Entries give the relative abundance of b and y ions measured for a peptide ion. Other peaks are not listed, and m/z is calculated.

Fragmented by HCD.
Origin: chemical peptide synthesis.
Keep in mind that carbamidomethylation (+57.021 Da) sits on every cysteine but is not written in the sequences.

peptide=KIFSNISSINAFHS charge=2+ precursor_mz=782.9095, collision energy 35
  106.050,3 <y1>
  242.186,14 <b2>
  243.109,100 <y2>
  389.255,7 <b3>
  390.177,19 <y3>
  461.214,13 <y4>
  476.287,4 <b4>
  575.257,19 <y5>
  588.325,4 <b11++>
  590.330,4 <b5>
  688.341,7 <y6>
  703.414,7 <b6>
  730.388,4 <b13++>
  775.373,9 <y7>
  790.446,2 <b7>
  862.405,22 <y8>
  877.478,5 <b8>
  975.489,6 <y9>
  990.562,4 <b9>
  1089.532,5 <y10>
  1104.605,3 <b10>
  1175.642,4 <b11>
  1176.564,9 <y11>
  1322.710,5 <b12>
  1323.633,11 <y12>

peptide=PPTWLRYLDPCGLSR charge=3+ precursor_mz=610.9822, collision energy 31
  175.119,6 <y1>
  195.113,4 <b2>
  262.151,1 <y2>
  296.160,1 <b3>
  345.174,12 <y6++>
  375.235,1 <y3>
  376.216,2 <b6++>
  402.687,1 <y7++>
  432.257,5 <y4>
  457.748,1 <b7++>
  482.240,1 <b4>
  514.290,3 <b8++>
  571.803,55 <b9++>
  592.287,5 <y5>
  595.324,1 <b5>
  618.811,4 <y10++>
  620.330,1 <b10++>
  675.353,7 <y11++>
  689.340,100 <y6>
  728.856,2 <b12++>
  768.393,21 <y12++>
  785.398,1 <b13++>
  804.367,4 <y7>
  818.917,33 <y13++>
  867.443,85 <y14++>
  914.488,1 <b7>
  917.451,1 <y8>
  1080.514,2 <y9>
  1142.599,2 <b9>

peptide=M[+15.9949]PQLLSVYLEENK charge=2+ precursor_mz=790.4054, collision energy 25
  147.113,4 <y1>
  245.095,18 <b2>
  261.156,20 <y2>
  373.154,28 <b3>
  390.198,13 <y3>
  486.238,40 <b4>
  519.241,16 <y4>
  547.790,2 <y9++>
  599.322,35 <b5>
  632.325,20 <y5>
  668.361,21 <y11++>
  686.354,7 <b6>
  716.888,27 <y12++>
  785.423,8 <b7>
  795.388,54 <y6>
  894.457,24 <y7>
  948.486,12 <b8>
  981.489,100 <y8>
  1061.570,6 <b9>
  1094.573,84 <y9>
  1190.613,6 <b10>
  1207.657,50 <y10>
  1319.655,7 <b11>
  1335.715,20 <y11>
  1432.768,9 <y12>

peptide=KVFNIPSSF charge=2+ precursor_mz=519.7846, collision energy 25
  166.086,47 <y1>
  228.171,3 <b2>
  245.145,1 <b4++>
  253.118,35 <y2>
  301.687,1 <b5++>
  340.150,6 <y3>
  350.213,2 <b6++>
  375.239,4 <b3>
  393.729,1 <b7++>
  437.203,100 <y4>
  489.282,5 <b4>
  550.287,8 <y5>
  602.366,86 <b5>
  664.330,1 <y6>
  699.419,6 <b6>
  786.451,24 <b7>
  811.398,2 <y7>
  873.483,29 <b8>

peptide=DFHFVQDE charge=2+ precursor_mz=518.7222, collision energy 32
  148.060,61 <y1>
  263.087,60 <y2>
  323.653,1 <b5++>
  387.682,1 <b6++>
  391.146,3 <y3>
  400.162,100 <b3>
  445.196,2 <b7++>
  547.230,90 <b4>
  646.298,54 <b5>
  774.342,17 <y6>
  774.357,17 <b6>
  889.384,13 <b7>

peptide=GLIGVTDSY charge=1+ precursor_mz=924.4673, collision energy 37
  171.113,97 <b2>
  182.081,51 <y1>
  269.113,94 <y2>
  284.197,55 <b3>
  341.218,100 <b4>
  384.140,5 <y3>
  440.287,3 <b5>
  485.188,3 <y4>
  541.334,1 <b6>

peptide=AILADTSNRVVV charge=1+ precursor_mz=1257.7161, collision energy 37
  185.128,37 <b2>
  298.213,42 <b3>
  585.324,9 <b6>
  586.367,13 <y5>
  774.447,100 <y7>
  942.500,38 <b9>